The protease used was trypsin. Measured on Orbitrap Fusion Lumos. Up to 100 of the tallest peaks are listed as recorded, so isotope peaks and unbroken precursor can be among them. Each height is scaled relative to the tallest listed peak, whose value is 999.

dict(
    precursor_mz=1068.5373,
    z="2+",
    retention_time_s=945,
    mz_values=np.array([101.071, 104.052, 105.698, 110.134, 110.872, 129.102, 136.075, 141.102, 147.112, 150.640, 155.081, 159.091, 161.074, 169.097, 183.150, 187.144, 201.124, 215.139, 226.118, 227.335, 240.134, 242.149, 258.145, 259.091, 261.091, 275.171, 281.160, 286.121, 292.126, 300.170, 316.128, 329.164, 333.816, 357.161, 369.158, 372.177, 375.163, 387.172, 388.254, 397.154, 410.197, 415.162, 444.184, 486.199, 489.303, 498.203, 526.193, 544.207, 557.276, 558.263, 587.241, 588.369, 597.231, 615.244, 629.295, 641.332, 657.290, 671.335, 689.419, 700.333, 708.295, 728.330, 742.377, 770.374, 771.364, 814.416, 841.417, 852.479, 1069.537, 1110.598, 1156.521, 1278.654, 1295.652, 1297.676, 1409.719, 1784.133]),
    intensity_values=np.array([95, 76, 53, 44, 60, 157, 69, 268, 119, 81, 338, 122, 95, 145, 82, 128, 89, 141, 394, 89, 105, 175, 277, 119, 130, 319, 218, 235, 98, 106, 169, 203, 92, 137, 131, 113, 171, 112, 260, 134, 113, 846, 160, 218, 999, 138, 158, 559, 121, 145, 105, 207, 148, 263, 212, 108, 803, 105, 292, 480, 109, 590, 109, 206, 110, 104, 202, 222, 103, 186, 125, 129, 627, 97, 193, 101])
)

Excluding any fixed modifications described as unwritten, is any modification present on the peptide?
None.

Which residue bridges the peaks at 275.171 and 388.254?
They sit 113.083 apart, and that matches leucine or isoleucine (L/I) (residue mass 113.084).

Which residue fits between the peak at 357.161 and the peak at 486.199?
Measured gap 129.038 versus residue mass 129.043: a match to glutamate (E).

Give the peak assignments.
101.071,immonium Q
104.052,immonium M
129.102,y1-H2O
136.075,immonium Y
141.102,a2
147.112,y1
155.081,int PG
159.091,immonium W
169.097,b2
187.144,int TL-CO
201.124,int TV
215.139,int TL
226.118,b3
242.149,int LQ
258.145,y2-NH3
259.091,int EE
261.091,int ME
275.171,y2
286.121,int PGM
292.126,int QY
300.170,int IW
316.128,int WE
329.164,a4
357.161,b4
372.177,int EEL
388.254,y3
415.162,int PGME
444.184,int WEQ
486.199,b5
489.303,y4
544.207,int PGMEE
588.369,y5
597.231,b6-H2O
615.244,b6
657.290,int PGMEEL
689.419,y6
700.333,a7
728.330,b7
841.417,b8
852.479,y7
1156.521,b10
1295.652,y10

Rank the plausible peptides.
APGMEELIWEQYTVTLQK (0.99)

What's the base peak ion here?
m/z 489.303 is labelled y4, which refers to the last 4 residues (TLQK), charge 1+.

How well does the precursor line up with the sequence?
The computed m/z is 1068.5377; the error is therefore -0.4 ppm.